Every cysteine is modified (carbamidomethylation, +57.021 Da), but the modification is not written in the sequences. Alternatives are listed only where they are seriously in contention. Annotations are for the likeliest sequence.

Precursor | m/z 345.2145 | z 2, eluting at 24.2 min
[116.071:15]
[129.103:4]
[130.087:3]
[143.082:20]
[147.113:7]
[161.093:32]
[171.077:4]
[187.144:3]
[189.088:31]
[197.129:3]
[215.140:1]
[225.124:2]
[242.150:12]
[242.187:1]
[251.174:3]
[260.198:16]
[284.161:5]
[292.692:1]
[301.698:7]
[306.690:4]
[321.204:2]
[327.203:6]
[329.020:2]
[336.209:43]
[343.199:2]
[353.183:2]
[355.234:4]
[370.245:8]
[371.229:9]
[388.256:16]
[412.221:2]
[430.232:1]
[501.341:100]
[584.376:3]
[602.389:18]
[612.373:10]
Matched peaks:
129.103 y1-H2O
130.087 y1-NH3
147.113 y1
161.093 a2
171.077 b2-H2O
187.144 internal TI-CO
189.088 b2
197.129 internal TI-H2O
215.140 internal TI
242.150 internal IQ
242.187 y2-H2O
251.174 y4(2+)
260.198 y2
284.161 b3-H2O
292.692 y5-H2O(2+)
301.698 y5(2+)
336.209 prec-H2O(2+)
343.199 internal TIQ
355.234 internal IQI
370.245 y3-H2O
371.229 y3-NH3
388.256 y3
412.221 b4-H2O
430.232 b4
501.341 y4
584.376 y5-H2O
602.389 y5
What it could be:
1. STIQIK (confidence 0.98)
Modified residues: none
Elemental formula: C30H56N8O10
Explained intensity: 84%
Bond coverage: 5 of 5

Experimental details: Sample organism: Homo sapiens. Enzymatic digestion was performed using trypsin. Dissociation method: HCD.